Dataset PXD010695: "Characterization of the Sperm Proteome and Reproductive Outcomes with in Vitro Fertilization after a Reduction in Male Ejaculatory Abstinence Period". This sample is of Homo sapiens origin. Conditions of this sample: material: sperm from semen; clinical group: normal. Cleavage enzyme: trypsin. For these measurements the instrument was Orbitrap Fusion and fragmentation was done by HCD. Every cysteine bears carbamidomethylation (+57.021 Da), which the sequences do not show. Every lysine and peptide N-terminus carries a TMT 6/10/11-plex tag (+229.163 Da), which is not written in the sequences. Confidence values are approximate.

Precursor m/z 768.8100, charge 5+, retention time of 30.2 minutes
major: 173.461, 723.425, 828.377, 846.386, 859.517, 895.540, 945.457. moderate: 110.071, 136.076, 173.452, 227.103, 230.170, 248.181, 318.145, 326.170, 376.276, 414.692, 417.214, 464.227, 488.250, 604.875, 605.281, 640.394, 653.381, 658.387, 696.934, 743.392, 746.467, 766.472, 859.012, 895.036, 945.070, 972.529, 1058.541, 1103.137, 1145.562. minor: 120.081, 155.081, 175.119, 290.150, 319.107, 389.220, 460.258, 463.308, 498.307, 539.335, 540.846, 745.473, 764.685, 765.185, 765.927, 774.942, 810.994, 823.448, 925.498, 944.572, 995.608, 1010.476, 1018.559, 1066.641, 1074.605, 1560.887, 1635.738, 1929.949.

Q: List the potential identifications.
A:
1) MEDPGSVLSTACGTPGYVAPEVLAQKPYSK | 0.99

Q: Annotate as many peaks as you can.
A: 376.276 (y(1)), 463.308 (y(2)), 723.425 (y(4)), 540.846 (y(5)++), 604.875 (y(6)++), 640.394 (y(7)++), 696.934 (y(8)++), 746.467 (y(9)++), 810.994 (y(10)++), 859.517 (y(11)++), 895.036 (y(12)++), 944.572 (y(13)++), 1103.137 (y(16)++), 605.281 (b(3)), 846.386 (b(6)), 945.457 (b(7)), 1058.541 (b(8)), 1145.562 (b(9)), 828.377 (b(6)-H2O), 155.081 (int PG), 227.103 (int PE), 318.145 (int PGY), 319.107 (int CGT), 326.170 (int PEV), 417.214 (int PGYV), 488.250 (int PGYVA), 136.076 (immonium Y), 230.170 (whole tag), 895.540 (y(12)++ 13C), 945.070 (y(13)++ 13C)

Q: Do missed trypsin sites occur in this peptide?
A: Count: 0.

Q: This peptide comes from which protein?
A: Calcium/calmodulin-dependent protein kinase type 1 (CAMK1, Q14012), residues 168 to 197.

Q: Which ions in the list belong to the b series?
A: b3, b6, b7, b8 and b9.

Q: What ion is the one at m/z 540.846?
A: m/z 540.846, ion y(5)++, the last 5 residues (KPYSK), charge 2+.